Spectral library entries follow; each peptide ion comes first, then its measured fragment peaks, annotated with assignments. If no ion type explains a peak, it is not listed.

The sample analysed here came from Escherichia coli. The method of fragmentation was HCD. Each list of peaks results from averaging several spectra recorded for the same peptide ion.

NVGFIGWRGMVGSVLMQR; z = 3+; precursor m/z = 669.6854
157.097 2 int. VG
159.092 3 immonium W
175.119 7 y1+
186.124 46 a2+
197.092 2 b2-NH3+
214.119 19 b2+
271.140 7 b3+
286.152 2 y2-NH3+
418.209 2 b4+
434.218 4 y3+
547.304 4 y4+
710.372 3 y12++
738.883 25 y13++
790.427 8 y7+
795.425 21 y14++
868.959 11 y15++
888.463 2 y16-H2O++
888.964 3 y16-NH3++
897.471 100 y16++
947.003 2 y17++
1077.555 4 y10+
Conf.: confident, 99%

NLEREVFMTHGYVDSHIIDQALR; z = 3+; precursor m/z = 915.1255
487.299 100 y4+
602.321 31 y5+
657.814 46 b11++
715.409 69 y6+
739.344 36 b12++
828.491 59 y7+
909.458 25 parent-NH3+++
965.549 33 y8+
1019.485 33 b8+
1052.582 54 y9+
1120.546 54 b9+
1167.611 60 y10+
1257.613 31 b10+
1266.673 46 y11+
1486.753 48 y13+
Conf.: confident, 99%

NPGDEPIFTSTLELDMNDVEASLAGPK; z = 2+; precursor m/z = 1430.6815
211.144 24 int. PI
212.103 21 b2+
244.165 28 y2+
270.108 33 int. PGD
301.186 68 y3+
358.212 19 int. PIF
367.124 18 b4-NH3+
372.224 52 y4+
384.151 37 b4+
459.260 19 int. PIFT
485.198 15 a5+
485.308 26 y5+
495.182 18 b5-H2O+
496.163 49 b5-NH3+
513.193 100 b5+
572.341 42 y6+
593.219 11 b6-NH3+
609.288 36 int. PGDEPI
610.245 15 b6+
643.379 49 y7+
695.338 17 a7+
706.305 21 b7-NH3+
723.330 46 b7+
772.421 40 y8+
842.402 10 a8+
853.369 19 b8-NH3+
870.398 28 b8+
871.490 36 y9+
953.435 10 b9-H2O+
954.424 18 b9-NH3+
971.446 19 b9+
986.511 25 y10+
1100.556 34 y11+
1141.522 9 b11-H2O+
1174.589 14 y22++
1231.598 59 y12+
1272.607 9 b12+
1346.626 78 y13+
1365.158 13 y26-NH3++
1373.656 41 y26++
1401.660 12 b13+
1422.174 21 parent-NH3++
1459.708 64 y14+
1570.745 9 y15-H2O+
1588.753 67 y15+
1701.839 38 y16+
1802.882 30 y17+
1889.920 54 y18+
1990.969 52 y19+
2138.030 43 y20+
2348.156 41 y22+
Conf.: confident, 99%

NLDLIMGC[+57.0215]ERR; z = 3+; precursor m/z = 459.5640
104.053 13 immonium M
112.087 8 immonium R-NH3
166.113 6 y2++
175.119 45 y1+
200.139 100 a2+
211.107 10 b2-NH3+
228.134 20 b2+
331.220 18 y2+
339.160 10 y5++
404.681 35 y6++
461.222 25 y7++
517.765 50 y8++
575.277 59 y9++
660.285 15 y5-NH3+
791.325 18 y6-NH3+
Conf.: confident, 99%